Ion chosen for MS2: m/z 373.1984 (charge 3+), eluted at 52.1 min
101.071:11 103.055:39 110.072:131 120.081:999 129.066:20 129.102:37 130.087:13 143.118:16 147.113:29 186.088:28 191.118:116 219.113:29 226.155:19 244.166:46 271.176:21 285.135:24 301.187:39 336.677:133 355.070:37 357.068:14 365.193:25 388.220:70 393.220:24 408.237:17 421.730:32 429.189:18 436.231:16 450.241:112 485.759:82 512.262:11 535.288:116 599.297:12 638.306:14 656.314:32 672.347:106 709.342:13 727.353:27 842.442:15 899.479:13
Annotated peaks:
147.113  y_1
244.166  y_2
301.187  y_3
388.220  y_4
535.288  y_5
672.347  y_6
336.677  y_6 2+
393.220  y_7 2+
421.730  y_8 2+
899.479  y_9
450.241  y_9 2+
485.759  y_10 2+
219.113  b_2
129.102  y_1-H2O
130.087  y_1-NH3
226.155  y_2-H2O
191.118  a_2
101.071  internal AG-CO
129.066  internal AG
186.088  internal AGG
285.135  internal HF
365.193  internal GGLH
429.189  internal HFSG
110.072  Imm-H
120.081  Imm-F
Candidates:
* FAGGLHFSGPK: 99%
PTMs: none
Mass error: +1.6 ppm
Explained intensity: 89%
Cleavages seen: 10 of 10
Protein match: Neuroblast differentiation-associated protein AHNAK (AHNAK, Q09666)
Protein's organism: Homo sapiens
Neutral mass: 1116.573 Da
Stretches of unproven order: none

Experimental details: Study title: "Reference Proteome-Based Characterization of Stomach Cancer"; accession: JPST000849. Material from Homo sapiens was analysed. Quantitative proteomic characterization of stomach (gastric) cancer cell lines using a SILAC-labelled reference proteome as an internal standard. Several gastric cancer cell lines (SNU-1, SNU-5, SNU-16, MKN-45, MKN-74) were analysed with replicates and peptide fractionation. Experimental condition: strain: SNU-1; material: cells; health: stomach cancer; fraction: fraction 7. Proteins were subjected to digestion with trypsin. Fragment spectra were generated by HCD and measured on Q Exactive.